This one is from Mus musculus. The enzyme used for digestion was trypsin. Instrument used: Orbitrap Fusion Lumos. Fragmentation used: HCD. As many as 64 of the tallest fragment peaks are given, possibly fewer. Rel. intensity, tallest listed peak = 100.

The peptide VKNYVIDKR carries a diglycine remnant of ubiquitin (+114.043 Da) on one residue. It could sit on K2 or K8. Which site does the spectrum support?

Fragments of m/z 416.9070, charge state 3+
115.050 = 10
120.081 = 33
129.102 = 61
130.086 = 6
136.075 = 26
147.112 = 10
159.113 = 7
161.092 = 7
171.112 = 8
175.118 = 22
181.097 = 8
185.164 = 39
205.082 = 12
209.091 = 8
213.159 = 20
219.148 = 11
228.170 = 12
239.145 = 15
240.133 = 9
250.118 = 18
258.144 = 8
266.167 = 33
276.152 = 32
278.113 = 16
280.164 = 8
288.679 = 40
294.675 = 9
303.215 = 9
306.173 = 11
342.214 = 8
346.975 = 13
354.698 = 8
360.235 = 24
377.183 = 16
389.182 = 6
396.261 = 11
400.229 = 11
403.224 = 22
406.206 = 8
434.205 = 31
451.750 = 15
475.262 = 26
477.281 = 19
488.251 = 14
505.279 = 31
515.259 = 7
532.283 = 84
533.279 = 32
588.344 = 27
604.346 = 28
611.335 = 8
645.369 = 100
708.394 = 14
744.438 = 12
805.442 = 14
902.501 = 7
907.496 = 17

With the modification on K8 there is a fit to b4 at 505.279, y3 at 532.283 and y4 at 645.369; with it on K2 there is not. The location is K8: VKNYVIDK[+114.0429]R.

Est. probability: 0.99
Explained peaks:
  175.118 y1
  532.283 y3
  645.369 y4
  744.438 y5
  907.496 y6
  228.170 b2
  342.214 b3
  505.279 b4
  604.346 b5
  400.229 y2-NH3
  515.259 y3-NH3
  488.251 b4-NH3
  477.281 a4
  377.183 int NYV
  406.206 int KNY
  136.075 imm. Y